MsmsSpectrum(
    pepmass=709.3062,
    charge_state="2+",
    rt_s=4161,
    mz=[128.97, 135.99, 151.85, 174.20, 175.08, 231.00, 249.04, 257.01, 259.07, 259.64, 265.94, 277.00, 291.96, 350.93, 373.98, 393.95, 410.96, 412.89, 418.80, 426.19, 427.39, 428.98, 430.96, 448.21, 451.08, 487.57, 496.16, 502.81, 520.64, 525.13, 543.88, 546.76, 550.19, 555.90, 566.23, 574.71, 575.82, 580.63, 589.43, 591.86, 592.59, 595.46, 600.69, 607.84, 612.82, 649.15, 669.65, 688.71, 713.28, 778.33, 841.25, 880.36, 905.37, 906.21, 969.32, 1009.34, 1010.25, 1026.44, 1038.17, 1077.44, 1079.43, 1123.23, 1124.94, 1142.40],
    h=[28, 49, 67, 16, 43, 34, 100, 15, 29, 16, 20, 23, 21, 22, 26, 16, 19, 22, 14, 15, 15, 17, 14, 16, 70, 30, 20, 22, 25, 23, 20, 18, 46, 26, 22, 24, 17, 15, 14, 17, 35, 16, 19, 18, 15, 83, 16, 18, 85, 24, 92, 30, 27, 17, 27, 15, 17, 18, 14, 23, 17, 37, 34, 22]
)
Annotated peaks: y1 +R (175.08), y3 +M[+15.9949]E (451.08), y4 +V (550.19), y5 +Y (713.28), y6 +Q (841.25), y7 +Q (969.32), y8 +G (1026.44), b2 +EF (277.00), y8-NH3 (1009.34), b2-H2O (259.07), b3-H2O (373.98), b4-H2O (430.96), a2 (249.04), immonium Y (135.99)
Possible peptides:
* EFDGQQYVM[+15.9949]ER | 99%
Mods: oxidation on M9 | Elemental formula: C60H88N16O22S | Calculated mass: 1416.5980 Da | Intensity explained: 36% | Bonds covered: 8 of 10 | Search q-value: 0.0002 | Protein: CoA transferase subunit A (H16_A1331, Q0KC00) | Organism: Cupriavidus necator

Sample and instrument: Sample from Cupriavidus necator H16. Recorded for this sample: strain: H16 (ATCC 17699); material: cell pellet; medium: defined minimal medium DSM 55 modified. The proteins underwent trypsin digestion. The mass spectrometer used for acquisition was Orbitrap Fusion Lumos. MS2 resolution: low (0.5 m/z tolerance).